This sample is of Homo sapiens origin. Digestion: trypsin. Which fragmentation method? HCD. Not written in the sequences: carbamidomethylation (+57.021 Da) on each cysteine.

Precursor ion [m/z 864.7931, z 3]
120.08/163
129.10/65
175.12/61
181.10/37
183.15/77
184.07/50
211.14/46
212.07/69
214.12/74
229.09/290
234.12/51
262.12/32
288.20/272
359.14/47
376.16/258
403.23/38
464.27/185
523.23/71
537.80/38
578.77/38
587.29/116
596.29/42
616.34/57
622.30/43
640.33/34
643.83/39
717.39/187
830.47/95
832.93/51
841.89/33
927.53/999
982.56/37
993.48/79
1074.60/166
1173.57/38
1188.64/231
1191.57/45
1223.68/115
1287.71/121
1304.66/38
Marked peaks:
* 120.08 = immonium F
* 175.12 = y1
* 183.15 = int. PI-CO
* 211.14 = int. PI
* 212.07 = b2-NH3
* 214.12 = int. VN
* 229.09 = b2
* 234.12 = int. NF-CO
* 262.12 = int. NF
* 288.20 = y2
* 359.14 = b3-NH3
* 376.16 = b3
* 403.23 = y3
* 464.27 = y8^2
* 523.23 = b4
* 537.80 = y9^2
* 587.29 = b10-H2O^2
* 596.29 = b10^2
* 616.34 = y5
* 622.30 = b5
* 640.33 = int. PITNVD
* 643.83 = b11-H2O^2
* 717.39 = y6
* 830.47 = y7
* 832.93 = b14^2
* 927.53 = y8
* 993.48 = b8
* 1074.60 = y9
* 1173.57 = b10-H2O
* 1188.64 = y10
* 1191.57 = b10
* 1287.71 = y11
* 1304.66 = b11
Ranked matches:
1. NNFFVEKNPTIVNFPITNVDLR with an M+1 precursor - high
Molecular formula: C119H183N31O34 | Calculated monoisotopic mass: 2590.3544 Da | Share of listed intensity explained: 92% | Bond coverage: 16 of 21 | Measured neutral mass: 2591.357 Da (M+1 peak)